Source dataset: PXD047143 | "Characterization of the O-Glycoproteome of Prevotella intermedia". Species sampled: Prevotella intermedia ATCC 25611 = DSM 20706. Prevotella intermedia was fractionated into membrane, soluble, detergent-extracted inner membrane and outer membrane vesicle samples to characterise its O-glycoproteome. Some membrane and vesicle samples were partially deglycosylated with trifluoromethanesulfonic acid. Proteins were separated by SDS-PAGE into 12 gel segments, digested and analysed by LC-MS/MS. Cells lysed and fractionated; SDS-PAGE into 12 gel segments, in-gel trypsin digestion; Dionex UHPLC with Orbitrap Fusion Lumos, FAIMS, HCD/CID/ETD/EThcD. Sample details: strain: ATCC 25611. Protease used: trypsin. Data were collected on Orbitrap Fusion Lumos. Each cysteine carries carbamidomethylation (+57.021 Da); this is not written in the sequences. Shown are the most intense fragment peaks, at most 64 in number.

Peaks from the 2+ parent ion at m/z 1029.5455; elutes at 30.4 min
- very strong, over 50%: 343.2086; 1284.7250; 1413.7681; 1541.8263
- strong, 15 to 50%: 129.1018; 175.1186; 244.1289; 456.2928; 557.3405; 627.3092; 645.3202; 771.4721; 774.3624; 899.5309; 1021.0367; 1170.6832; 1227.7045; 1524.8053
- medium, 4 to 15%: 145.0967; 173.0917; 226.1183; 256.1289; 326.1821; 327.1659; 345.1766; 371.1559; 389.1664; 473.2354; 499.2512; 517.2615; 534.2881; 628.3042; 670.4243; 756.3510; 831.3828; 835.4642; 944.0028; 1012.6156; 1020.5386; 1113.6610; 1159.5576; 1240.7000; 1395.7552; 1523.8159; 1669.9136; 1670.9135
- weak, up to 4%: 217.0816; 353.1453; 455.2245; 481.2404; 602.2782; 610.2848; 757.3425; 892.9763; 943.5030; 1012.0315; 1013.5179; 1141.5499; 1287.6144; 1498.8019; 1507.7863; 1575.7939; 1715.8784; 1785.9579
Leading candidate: ATTDKQEGGGTIQTITIPAR, 50%; or ATTDKQEGGGTLQTITIPAR, 50%
Leucine and isoleucine cannot be told apart here.
Fragment matches, assuming the first: a2 = 145.0967; b2 = 173.0917; y1 = 175.1186; internal-TD = 217.0816; internal-DK = 244.1289; b3-18 = 256.1289; y3-17 = 326.1821; internal-TDK-18 = 327.1659; y3 = 343.2086; internal-TDK = 345.1766; b4-18 = 371.1559; b4 = 389.1664; y4 = 456.2928; internal-TDKQ = 473.2354; b5-18 = 499.2512; b5 = 517.2615; y5 = 557.3405; b6-18 = 627.3092; b6 = 645.3202; y6 = 670.4243; b7-18 = 756.3510; b7-17 = 757.3425; y7 = 771.4721; b7 = 774.3624; b8 = 831.3828; y16(2+) = 835.4642; y17(2+) = 892.9763; y8 = 899.5309; y18(2+) = 943.5030; y18(2+) M+1 = 944.0028; y9 = 1012.6156; p-18(2+) = 1020.5386; p-17(2+) = 1021.0367; y10 = 1113.6610; b12-18 = 1141.5499; b12 = 1159.5576; y11 = 1170.6832; y12 = 1227.7045; y13 = 1284.7250; b13 = 1287.6144; y14-18 = 1395.7552; y14 = 1413.7681; y15-18 = 1523.8159; y15-17 = 1524.8053; y15 = 1541.8263; y16 = 1669.9136; y16 M+1 = 1670.9135; b17 = 1715.8784